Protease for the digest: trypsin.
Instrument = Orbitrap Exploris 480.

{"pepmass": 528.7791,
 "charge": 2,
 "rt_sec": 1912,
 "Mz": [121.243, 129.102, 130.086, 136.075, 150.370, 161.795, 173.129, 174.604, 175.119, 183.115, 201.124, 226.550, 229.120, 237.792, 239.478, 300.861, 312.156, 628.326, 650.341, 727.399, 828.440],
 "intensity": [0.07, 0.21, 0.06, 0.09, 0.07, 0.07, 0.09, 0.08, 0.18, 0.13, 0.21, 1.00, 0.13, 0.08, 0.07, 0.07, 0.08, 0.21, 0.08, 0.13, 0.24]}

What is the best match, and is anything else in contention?
EVTVVPC[Carbamidomethyl]PR
Match probability: 99%
Alternatives: -

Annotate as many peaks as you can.
175.119 (y(1)) | 201.124 (a(2)) | 229.120 (b(2)) | 312.156 (b(3)-H2O) | 628.326 (y(5)) | 727.399 (y(6)) | 828.440 (y(7))

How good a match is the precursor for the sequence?
Taking 528.7790 as the calculated m/z, the error equals +0.3 ppm.

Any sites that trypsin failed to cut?
No missed sites.